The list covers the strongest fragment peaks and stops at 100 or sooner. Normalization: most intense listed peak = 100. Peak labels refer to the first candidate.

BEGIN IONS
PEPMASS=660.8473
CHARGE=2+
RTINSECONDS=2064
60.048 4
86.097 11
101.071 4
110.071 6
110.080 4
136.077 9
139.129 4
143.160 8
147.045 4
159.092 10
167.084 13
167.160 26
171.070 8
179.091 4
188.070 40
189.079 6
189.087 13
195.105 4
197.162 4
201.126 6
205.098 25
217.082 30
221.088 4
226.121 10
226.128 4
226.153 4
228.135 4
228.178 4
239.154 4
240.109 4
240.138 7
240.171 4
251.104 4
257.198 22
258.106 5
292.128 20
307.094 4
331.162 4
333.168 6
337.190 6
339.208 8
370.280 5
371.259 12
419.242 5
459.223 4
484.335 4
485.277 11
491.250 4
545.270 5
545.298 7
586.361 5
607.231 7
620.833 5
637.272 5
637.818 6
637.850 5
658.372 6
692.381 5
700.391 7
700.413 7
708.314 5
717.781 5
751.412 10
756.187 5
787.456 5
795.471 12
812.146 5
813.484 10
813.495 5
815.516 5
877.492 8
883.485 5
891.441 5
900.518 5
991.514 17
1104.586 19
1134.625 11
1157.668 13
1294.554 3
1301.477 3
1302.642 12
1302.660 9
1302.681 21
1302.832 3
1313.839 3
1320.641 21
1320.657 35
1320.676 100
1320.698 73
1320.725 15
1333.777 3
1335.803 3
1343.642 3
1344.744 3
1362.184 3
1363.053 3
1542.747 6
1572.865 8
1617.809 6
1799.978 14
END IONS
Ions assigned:
205.098: y(1) +W
292.128: y(2) +S
877.492: y(7)
991.514: y(8) +N
1104.586: y(9) +I
217.082: b(2) +SE
700.391: b(6)
813.484: b(7) +I
900.518: b(8) +S
795.471: b(7)-18
883.485: b(8)-17
189.087: a(2)
1320.676: parent
86.097: imm L/I
159.092: imm W
First choice: SEINKKISESW 99%
Calculated monoisotopic mass: 1319.6721 Da; Matched intensity: 30%; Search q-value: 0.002; Protein's organism: Homo sapiens; Order not shown by the fragments: S1-E2

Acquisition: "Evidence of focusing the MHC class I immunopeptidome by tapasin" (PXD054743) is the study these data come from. The biological source of the sample is Homo sapiens. The sample: strain: LCL 721.220; material: B-lymphoblast cell line; genotype: HLA-B*44:02 with tapasin; extract: MHC class I immunoaffinity purified peptides, acid eluted; fraction: 5. No protease was used to prepare these peptides. What were the spectra measured on? TripleTOF 5600.